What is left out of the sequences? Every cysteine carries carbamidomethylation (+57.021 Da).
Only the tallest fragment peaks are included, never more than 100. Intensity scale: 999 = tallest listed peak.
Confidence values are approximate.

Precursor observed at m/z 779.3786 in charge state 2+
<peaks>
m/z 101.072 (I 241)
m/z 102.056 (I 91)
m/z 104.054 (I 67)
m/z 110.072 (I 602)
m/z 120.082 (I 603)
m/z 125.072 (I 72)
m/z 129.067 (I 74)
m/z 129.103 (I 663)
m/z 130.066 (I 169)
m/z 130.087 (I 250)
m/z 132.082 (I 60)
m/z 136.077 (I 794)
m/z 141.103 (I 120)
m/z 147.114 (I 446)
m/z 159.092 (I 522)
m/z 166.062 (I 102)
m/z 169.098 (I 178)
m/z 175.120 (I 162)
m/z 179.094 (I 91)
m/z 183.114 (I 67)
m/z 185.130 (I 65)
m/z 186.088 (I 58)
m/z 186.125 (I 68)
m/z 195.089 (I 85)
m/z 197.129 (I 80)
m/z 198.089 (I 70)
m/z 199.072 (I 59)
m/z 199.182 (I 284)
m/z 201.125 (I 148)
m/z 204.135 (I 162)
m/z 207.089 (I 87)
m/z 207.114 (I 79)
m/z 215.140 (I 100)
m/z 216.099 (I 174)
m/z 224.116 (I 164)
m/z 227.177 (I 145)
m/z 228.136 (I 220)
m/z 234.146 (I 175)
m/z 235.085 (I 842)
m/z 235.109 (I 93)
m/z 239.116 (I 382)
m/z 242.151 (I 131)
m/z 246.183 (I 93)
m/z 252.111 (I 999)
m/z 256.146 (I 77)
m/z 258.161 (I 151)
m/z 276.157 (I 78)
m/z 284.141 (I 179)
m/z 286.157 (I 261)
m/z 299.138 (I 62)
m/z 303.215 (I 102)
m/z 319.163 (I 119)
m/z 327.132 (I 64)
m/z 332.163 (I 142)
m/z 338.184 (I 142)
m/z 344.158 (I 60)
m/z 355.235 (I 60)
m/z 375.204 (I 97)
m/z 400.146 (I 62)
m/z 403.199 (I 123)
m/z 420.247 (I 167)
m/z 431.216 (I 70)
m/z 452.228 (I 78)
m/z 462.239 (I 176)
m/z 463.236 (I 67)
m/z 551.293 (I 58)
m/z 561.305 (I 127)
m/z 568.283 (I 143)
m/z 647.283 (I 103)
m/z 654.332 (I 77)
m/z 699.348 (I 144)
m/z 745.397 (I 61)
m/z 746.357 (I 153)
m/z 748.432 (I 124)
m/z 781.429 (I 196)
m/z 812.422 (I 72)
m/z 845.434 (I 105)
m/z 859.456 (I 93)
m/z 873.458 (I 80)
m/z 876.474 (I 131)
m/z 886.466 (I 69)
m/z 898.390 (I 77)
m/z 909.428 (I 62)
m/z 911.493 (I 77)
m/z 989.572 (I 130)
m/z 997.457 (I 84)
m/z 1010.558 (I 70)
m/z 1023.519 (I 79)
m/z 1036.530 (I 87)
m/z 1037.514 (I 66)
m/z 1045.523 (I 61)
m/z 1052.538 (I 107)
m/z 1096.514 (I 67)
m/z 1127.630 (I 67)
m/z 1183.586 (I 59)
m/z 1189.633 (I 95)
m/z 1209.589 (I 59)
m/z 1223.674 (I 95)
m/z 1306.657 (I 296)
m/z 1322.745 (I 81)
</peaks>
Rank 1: NHPWFSEVVWEK (99%)
Mods: none
Matched intensity: 40%
Backbone bonds with an ion: 8 of 11
Source protein: cAMP-dependent protein kinase (TPK2, A0A1D8PHU1)
Precursor neutral mass: 1556.743 Da
Order not fixed by the main ion series: N1-H2, F5-E7
Annotated peaks: 252.111 b2; 235.085 b2-NH3; 129.103 y1-H2O; 120.082 Imm-F; 110.072 Imm-H; 159.092 Imm-W; 147.114 y1; 1306.657 y10; 130.087 y1-NH3; 462.239 y3; 224.116 a2; 746.357 internal-PWFSEV; 561.305 y4; 647.283 internal-PWFSE; 102.056 Imm-E; 997.457 b8; 1023.519 y8; 276.157 y2; 898.390 b7; 1209.589 y9

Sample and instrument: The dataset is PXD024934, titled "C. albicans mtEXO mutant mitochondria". Organism of origin: Candida albicans. Digested with trypsin. How were the spectra acquired? On LTQ Orbitrap Elite, using HCD.